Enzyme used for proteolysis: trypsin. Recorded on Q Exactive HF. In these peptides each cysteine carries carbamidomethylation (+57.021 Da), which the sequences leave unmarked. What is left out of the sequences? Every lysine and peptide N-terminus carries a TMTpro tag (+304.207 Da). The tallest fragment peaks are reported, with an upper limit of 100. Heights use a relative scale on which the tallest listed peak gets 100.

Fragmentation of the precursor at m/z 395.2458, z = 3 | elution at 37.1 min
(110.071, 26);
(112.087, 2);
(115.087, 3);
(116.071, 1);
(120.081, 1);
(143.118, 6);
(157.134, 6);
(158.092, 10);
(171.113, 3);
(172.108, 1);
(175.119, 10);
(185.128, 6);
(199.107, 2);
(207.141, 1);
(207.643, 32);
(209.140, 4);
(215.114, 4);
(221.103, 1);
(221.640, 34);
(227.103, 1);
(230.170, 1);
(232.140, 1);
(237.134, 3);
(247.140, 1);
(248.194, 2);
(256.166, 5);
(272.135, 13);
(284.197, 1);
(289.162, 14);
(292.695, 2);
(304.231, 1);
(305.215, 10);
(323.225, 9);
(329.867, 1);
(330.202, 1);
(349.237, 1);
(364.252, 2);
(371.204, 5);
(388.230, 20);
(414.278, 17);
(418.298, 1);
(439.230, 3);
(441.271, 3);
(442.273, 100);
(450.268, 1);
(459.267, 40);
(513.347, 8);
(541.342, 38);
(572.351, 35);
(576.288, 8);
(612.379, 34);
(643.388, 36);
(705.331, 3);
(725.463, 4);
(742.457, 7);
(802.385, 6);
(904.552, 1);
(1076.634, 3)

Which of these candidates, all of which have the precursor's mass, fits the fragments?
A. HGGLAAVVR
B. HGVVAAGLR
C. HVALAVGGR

C, namely HVALAVGGR. The matched b and y ions number 4 for A, 4 for B and 13 for C.

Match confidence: 0.99
Peak assignments:
175.12,y1
232.14,y2
289.16,y3
388.23,y4
459.27,y5
572.35,y6
643.39,y7
742.46,y8
442.27,b1
221.64,b1++
541.34,b2
612.38,b3
725.46,b4
158.09,y1-NH3
215.11,y2-NH3
272.14,y3-NH3
371.20,y4-NH3
414.28,a1
513.35,a2
143.12,int VA-CO
157.13,int AL-CO
171.11,int VA
185.13,int AL
256.17,int ALA
284.20,int VAL
110.07,imm(H)
112.09,imm(R-NH3)
305.22,whole tag